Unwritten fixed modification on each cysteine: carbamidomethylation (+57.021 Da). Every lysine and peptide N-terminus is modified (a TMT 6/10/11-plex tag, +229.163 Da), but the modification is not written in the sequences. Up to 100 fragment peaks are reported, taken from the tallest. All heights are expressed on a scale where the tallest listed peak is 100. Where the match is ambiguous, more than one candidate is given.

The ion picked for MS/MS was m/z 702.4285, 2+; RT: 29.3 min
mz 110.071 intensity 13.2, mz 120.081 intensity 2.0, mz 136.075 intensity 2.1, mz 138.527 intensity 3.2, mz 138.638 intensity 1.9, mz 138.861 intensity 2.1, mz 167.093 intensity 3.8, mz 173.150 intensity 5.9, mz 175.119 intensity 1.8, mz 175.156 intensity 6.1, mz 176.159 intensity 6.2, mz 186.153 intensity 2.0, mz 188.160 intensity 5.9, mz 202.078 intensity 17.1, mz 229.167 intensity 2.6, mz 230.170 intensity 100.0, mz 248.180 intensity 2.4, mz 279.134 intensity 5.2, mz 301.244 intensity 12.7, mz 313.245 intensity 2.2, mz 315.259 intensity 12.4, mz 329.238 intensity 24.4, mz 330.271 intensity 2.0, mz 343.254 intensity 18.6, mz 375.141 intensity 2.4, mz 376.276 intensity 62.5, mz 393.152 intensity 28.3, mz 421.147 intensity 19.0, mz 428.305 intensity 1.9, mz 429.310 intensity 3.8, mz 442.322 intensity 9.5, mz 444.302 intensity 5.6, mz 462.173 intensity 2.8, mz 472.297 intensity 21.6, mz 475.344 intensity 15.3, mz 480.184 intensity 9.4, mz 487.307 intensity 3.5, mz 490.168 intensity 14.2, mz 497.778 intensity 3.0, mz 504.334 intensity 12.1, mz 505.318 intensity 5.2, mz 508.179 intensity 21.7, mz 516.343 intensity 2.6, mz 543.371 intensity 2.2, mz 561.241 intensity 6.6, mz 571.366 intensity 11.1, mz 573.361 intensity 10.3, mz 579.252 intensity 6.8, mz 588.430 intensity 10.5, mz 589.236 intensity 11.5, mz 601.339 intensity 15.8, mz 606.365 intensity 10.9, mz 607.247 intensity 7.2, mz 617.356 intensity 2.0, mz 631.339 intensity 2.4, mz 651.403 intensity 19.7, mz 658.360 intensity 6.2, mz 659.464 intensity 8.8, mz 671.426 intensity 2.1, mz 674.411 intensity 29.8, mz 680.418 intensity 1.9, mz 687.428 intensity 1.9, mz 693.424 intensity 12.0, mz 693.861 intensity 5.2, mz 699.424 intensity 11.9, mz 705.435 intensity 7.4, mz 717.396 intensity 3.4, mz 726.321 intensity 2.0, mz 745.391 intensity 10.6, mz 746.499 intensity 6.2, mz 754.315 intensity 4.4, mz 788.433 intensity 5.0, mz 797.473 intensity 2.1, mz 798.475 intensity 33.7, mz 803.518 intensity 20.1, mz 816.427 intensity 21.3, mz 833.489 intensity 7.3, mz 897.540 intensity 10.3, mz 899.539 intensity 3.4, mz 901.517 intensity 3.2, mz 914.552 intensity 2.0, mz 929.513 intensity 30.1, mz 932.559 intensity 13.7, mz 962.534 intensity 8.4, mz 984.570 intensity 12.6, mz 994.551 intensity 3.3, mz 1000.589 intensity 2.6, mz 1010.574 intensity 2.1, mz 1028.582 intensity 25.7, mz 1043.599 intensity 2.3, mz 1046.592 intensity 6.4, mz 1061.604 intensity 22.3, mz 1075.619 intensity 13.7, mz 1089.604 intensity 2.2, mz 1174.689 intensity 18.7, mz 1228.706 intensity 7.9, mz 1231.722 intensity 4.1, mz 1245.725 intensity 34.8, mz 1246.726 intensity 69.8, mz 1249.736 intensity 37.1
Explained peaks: {"230.170": "cleaved tag", "301.244": "a1+", "329.238": "b1+", "376.276": "y1+", "442.322": "b2+", "487.307": "y2-H2O+", "505.318": "y2+", "543.371": "a3+", "571.366": "b3+", "606.365": "y3+", "671.426": "a4+", "687.428": "y4-H2O+", "693.424": "p-H2O++", "699.424": "b4+", "705.435": "y4+", "833.489": "y5+", "899.539": "b6+", "962.534": "y6+", "1000.589": "a7+", "1010.574": "b7-H2O+", "1028.582": "b7+", "1075.619": "y7+"}
What it could be: {"VLEQVTEK": "99%"}
Mods: only the fixed ones
Chemical formula: C57[13C]8H112N12[15N]2O19
Precursor error: -0.9 ppm
Intensity explained: 29%
Backbone bonds with an ion: 7 of 7
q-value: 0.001
Order taken from the database: none

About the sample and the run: Derived from Chryseobacterium sp. P567. Sample conditions: strain: WX1; material: cells; time: 24 h; medium: doxycycline degradation medium. Enzymatic digestion was performed using trypsin. Tandem mass spectra were obtained on Orbitrap Exploris 480 by means of HCD fragmentation.